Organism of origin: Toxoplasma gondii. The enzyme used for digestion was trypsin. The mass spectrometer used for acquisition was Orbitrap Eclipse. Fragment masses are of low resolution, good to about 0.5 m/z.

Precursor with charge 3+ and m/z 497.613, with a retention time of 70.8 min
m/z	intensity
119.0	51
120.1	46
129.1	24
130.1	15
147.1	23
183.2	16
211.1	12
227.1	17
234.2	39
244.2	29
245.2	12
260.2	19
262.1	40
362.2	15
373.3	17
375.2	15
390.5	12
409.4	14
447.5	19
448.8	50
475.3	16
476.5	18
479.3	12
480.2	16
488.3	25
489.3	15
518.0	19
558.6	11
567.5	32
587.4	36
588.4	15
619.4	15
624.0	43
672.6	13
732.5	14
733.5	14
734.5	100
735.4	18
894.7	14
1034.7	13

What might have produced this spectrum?
FPLVSDLDKTISR
Confidence: confident

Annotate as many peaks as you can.
b2-H2O+ 227.1; y2-H2O+ 244.2; y2+ 262.1; y3+ 375.2; y12+++ 448.8; y4+ 476.5; y9++ 518.0; y10++ 567.5; y5-NH3+ 587.4; y5-NH3+ M+1 588.4; y11++ 624.0; y12++ 672.6; y9+ 1034.7

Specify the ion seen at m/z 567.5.
The ion at m/z 567.5 is y10++, corresponding to the last 10 residues (VSDLDKTISR), charge 2+.